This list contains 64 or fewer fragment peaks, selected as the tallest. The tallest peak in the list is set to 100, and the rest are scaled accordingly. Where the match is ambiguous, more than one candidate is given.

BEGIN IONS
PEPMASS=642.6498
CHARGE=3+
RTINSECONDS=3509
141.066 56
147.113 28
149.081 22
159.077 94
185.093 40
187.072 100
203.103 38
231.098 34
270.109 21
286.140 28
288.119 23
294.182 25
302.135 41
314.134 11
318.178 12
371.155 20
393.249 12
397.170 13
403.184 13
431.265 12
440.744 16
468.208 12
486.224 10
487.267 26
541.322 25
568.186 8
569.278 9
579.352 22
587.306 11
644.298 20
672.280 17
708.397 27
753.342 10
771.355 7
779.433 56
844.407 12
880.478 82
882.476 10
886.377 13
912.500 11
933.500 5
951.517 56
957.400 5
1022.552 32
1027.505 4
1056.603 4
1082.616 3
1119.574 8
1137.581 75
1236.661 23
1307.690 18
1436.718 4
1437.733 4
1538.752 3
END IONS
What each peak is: 147.113 (y1 +K), 294.182 (y2 +F), 393.249 (y3 +V), 579.352 (y4 +K(cm)), 708.397 (y5 +E), 779.433 (y6 +A), 880.478 (y7 +T), 440.744 (y7++), 951.517 (y8 +A), 1022.552 (y9 +A), 1137.581 (y10 +D), 1236.661 (y11 +V), 1307.690 (y12 +A), 1436.718 (y13 +E), 187.072 (b2 +GE), 288.119 (b3 +T), 933.500 (y8-H2O), 1119.574 (y10-H2O), 270.109 (b3-H2O), 371.155 (b4-H2O), 672.280 (b7-H2O), 771.355 (b8-H2O), 886.377 (b9-H2O), 159.077 (a2), 185.093 (internal-TT-H2O), 203.103 (internal-TT), 231.098 (internal-ET), 286.140 (internal-AVD), 302.135 (internal-TEA), 403.184 (internal-TTEA), 1437.733 (y13 M+1)
Possible sequences:
1. GETTTEAVDAATAEK(cm)VFK	moderate, 75%

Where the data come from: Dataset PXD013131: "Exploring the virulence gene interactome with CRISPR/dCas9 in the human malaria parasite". The material is from Plasmodium falciparum 3D7. Sample details: strain: 3D7. Digest: trypsin. The instrument was Q Exactive HF-X, and the fragmentation method was HCD.